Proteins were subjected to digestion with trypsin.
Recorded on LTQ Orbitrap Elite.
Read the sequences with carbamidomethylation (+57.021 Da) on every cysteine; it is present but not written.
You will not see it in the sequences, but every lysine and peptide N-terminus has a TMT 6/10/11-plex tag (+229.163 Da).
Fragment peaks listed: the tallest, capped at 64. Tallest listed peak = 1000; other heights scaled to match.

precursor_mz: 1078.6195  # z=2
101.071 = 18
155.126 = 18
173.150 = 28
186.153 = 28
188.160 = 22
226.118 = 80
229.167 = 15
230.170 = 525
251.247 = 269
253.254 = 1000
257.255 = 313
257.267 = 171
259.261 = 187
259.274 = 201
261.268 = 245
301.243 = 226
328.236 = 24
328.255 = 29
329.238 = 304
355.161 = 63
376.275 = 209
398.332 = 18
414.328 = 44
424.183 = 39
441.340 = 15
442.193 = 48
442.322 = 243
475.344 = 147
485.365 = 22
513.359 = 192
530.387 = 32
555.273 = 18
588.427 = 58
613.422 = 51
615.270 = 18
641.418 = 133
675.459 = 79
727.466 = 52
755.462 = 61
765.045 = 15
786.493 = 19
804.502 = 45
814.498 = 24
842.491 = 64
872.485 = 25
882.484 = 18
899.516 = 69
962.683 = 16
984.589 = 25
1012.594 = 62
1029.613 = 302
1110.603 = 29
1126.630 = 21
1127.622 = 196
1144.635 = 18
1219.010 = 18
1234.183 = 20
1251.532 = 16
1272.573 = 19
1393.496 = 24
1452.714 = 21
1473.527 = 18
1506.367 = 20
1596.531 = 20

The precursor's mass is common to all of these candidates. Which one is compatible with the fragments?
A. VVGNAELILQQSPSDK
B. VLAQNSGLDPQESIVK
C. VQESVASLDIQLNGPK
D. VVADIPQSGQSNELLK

It's B: VLAQNSGLDPQESIVK.

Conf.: firm, 99%
Peak assignments: 230.170 = tag ion, 329.238 = b1, 1029.613 = y7, 442.322 = b2, 301.243 = a1, 376.275 = y1, 1127.622 = b9, 513.359 = b3, 475.344 = y2, 641.418 = b4, 226.118 = int PQ, 675.459 = y4, 899.516 = b7, 842.491 = b6, 355.161 = int PQE, 1012.594 = b8, 755.462 = b5, 588.427 = y3, 727.466 = a5, 613.422 = a4, 442.193 = int PQES, 804.502 = y5, 414.328 = a2, 1110.603 = b9-NH3, 814.498 = a6, 485.365 = a3, 1126.630 = y8-H2O, 786.493 = y5-H2O, 101.071 = imm Q, 555.273 = int PQESI, 882.484 = b7-NH3, 1144.635 = y8